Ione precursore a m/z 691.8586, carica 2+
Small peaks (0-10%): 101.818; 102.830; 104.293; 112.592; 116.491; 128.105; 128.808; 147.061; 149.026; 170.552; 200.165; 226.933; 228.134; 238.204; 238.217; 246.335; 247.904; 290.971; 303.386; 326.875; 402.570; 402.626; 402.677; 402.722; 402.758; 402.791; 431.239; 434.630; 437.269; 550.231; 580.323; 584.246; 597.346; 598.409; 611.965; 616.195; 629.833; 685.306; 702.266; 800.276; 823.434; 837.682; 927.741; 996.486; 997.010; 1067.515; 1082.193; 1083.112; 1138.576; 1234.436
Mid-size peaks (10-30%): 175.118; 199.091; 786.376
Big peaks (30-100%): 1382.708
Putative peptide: INAAARPEEQQR, 90%
PTMs: none | Formula: C56H95N21O20 | Calculated mass: 1381.7062 Da | Protein match: GMP synthase (glutamine-hydrolyzing) (G4M0Y0) | Order not fixed by the main ion series: I1-N2, A3-R6, P7-E8
Fragment ions:
mz,ion
1382.708,precursor
786.376,y6
175.118,y1
1067.515,y9-NH3
996.486,y8-NH3
228.134,b2
1138.576,y10-NH3
823.434,b8
431.239,y3
597.346,b6
580.323,b6-NH3

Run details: The sample is from Schistosoma mansoni. Proteins were proteolysed with trypsin. Mass spectrometer used: Q Exactive HF.